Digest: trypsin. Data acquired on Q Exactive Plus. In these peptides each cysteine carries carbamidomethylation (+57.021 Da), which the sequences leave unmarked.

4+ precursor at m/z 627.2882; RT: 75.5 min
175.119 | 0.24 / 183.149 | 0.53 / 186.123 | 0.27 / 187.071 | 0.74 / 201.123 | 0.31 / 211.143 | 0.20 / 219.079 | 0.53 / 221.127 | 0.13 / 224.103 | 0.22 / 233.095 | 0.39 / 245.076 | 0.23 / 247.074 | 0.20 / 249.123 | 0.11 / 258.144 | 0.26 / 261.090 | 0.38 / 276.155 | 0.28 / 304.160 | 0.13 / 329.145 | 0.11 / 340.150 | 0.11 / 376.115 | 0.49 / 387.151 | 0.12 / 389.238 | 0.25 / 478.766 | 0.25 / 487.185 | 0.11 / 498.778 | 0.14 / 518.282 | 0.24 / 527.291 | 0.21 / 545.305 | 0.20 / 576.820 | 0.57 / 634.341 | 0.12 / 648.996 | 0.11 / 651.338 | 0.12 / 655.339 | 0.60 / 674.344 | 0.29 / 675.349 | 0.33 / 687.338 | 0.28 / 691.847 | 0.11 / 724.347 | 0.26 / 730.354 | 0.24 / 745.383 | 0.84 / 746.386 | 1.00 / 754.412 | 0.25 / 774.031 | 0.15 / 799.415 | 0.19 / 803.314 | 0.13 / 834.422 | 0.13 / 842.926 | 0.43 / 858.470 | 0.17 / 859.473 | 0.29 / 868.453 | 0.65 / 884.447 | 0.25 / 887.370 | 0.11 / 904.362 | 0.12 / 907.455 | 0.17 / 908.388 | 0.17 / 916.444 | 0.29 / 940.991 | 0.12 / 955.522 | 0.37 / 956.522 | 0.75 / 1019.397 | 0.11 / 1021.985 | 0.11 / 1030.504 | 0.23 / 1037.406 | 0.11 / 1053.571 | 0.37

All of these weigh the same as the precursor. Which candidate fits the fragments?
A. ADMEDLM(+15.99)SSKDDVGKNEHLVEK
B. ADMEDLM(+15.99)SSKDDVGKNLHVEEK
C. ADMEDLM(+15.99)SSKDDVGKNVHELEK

Which one? C, ADMEDLM(+15.99)SSKDDVGKNVHELEK. For the b and y ions, the match counts are 18 for A, 18 for B and 21 for C.

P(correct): 0.85
Assigned peaks: b2 = 187.07 | y2-H2O = 258.14 | y2 = 276.16 | int DME = 376.12 | int DDVG = 387.15 | y3 = 389.24 | y8(2+) = 498.78 | y4 = 518.28 | y9(2+) = 527.29 | y10(2+) = 576.82 | y11(2+) = 634.34 | y17(3+) = 649.00 | y5 = 655.34 | y18(3+) = 687.34 | y12(2+) = 691.85 | y19(3+) = 730.35 | y6 = 754.41 | y20(3+) = 774.03 | y14(2+) = 799.42 | y15-NH3(2+) = 834.42 | y15(2+) = 842.93 | y7 = 868.45 | y16-CH4SO(2+) = 884.45 | y16-H2O(2+) = 907.46 | y16(2+) = 916.44 | y18-NH3(2+) = 1021.99 | y18(2+) = 1030.50 | y9 = 1053.57